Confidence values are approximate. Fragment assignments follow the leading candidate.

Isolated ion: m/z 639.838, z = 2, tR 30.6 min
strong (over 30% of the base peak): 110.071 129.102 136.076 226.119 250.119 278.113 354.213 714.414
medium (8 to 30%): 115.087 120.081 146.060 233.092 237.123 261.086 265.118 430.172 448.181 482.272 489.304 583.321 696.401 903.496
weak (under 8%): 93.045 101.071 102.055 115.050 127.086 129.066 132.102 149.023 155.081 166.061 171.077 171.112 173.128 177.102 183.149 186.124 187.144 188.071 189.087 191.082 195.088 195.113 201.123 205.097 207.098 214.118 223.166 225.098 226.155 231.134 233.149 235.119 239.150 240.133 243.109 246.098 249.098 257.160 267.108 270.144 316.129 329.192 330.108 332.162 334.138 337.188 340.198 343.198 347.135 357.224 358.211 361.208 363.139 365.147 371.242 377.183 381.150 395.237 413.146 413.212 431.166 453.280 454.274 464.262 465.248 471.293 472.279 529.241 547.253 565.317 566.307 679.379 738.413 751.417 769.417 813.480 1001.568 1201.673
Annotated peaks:
y1 +L	132.102
y2 +T	233.149
y3 +Q	361.208
y4 +K	489.304
y6 +PQ	714.414
y7 +V	813.480
y9 +ST	1001.568
b2 +NY	278.113
b3 +S	365.147
y3-18	343.198
y4-18	471.293
y4-17	472.279
y6-18	696.401
b2-17	261.086
b3-18	347.135
b4-18	448.181
b5-18	547.253
a2	250.119
KQT-18 internal	340.198
PQK internal	354.213
KQT internal	358.211
VPQK internal	453.280
PQKQ internal	482.272
PQKQT internal	583.321
imm Q	101.071
imm Y	136.076
Likeliest peptide: NYSTVPQKQTL
Match confidence: near certain
PTMs: none
Molecular formula: C56H91N15O19
Monoisotopic mass: 1277.6616 Da
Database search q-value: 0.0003
Protein: Zinc finger CCCH domain-containing protein 14 (ZC3H14, Q6PJT7)
Taxon: Homo sapiens

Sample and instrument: Material from Homo sapiens was analysed. Immunopeptidomics study profiling the HLA class I ligandome (peptides presented by HLA class I) of the colorectal cancer cell line HCT15 carrying beta-2-microglobulin (HCT15/b2m). HLA class I complexes were immunoprecipitated with the W6/32 antibody and the eluted peptides analysed by LC-MS/MS; a single run is deposited. Measurement was carried out with no protease digestion. Instrument used: Q Exactive.